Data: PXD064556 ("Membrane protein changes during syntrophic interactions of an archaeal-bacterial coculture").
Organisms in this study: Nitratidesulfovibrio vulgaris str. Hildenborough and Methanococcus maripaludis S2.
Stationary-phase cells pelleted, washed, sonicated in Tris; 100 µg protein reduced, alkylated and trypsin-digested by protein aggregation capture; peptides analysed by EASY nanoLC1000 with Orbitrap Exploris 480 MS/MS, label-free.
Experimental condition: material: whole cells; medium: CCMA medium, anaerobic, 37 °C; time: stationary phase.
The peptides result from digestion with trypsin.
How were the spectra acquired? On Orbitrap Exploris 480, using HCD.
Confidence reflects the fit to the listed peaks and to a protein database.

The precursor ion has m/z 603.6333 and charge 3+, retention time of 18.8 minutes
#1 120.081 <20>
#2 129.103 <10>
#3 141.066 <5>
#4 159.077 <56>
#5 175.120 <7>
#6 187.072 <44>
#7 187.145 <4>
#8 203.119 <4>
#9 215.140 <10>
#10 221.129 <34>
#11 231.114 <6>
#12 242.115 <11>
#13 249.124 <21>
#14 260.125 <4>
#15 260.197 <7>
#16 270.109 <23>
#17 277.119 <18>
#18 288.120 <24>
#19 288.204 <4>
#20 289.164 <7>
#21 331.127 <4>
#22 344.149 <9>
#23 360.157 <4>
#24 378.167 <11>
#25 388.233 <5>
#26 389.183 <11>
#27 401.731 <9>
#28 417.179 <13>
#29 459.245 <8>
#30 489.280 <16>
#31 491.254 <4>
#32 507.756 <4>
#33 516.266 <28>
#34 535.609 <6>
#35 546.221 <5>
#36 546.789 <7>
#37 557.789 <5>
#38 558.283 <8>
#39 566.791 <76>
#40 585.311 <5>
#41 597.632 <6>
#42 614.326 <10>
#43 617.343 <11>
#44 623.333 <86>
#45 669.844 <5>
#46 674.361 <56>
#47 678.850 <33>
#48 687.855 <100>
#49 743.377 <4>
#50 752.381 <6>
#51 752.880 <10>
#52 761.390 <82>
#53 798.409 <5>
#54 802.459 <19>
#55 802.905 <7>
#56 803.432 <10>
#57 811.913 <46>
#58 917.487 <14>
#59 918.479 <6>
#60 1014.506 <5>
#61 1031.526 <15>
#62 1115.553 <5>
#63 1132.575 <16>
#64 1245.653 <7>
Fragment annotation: y1 at 175.12; y2 at 289.16; y3 at 388.23; y4 at 489.28; y5 at 617.34; y6 at 674.36; y7 at 802.46; y7^2+ at 401.73; y8 at 917.49; y8^2+ at 459.25; y9 at 1031.53; y9^2+ at 516.27; y10 at 1132.58; y10^2+ at 566.79; y11 at 1245.65; y11^2+ at 623.33; y12^2+ at 687.86; y13^2+ at 761.39; y14^2+ at 811.91; b2 at 187.07; b3 at 288.12; y9-17 at 1014.51; y9-17^2+ at 507.76; y10-17 at 1115.55; y10-18^2+ at 557.79; y10-17^2+ at 558.28; y11-18^2+ at 614.33; y12-18^2+ at 678.85; y13-18^2+ at 752.38; y13-17^2+ at 752.88; y14-18^2+ at 802.91; b3-18 at 270.11; b4-18 at 417.18; b5-18 at 546.22; a2 at 159.08; a3 at 260.13; prec-18^3+ at 597.63; LT-28 internal at 187.15; LT internal at 215.14; TF-28 internal at 221.13; TF-18 internal at 231.11; TF internal at 249.12; FE internal at 277.12; TND internal at 331.13; TFE-18 internal at 360.16; TFE internal at 378.17; TFEL internal at 491.25; imm F at 120.08
Suggested sequence: DATFELTNDKGQTVNR
Est. probability: 99%
Mods: none
Elemental formula: C75H121N23O29
Monoisotopic mass: 1807.8701 Da
Mass error: +4.4 ppm
Explained intensity: 90%
Backbone bonds with an ion: 14 of 15
Species: Nitratidesulfovibrio vulgaris
Residues whose order the peaks leave open: D1-A2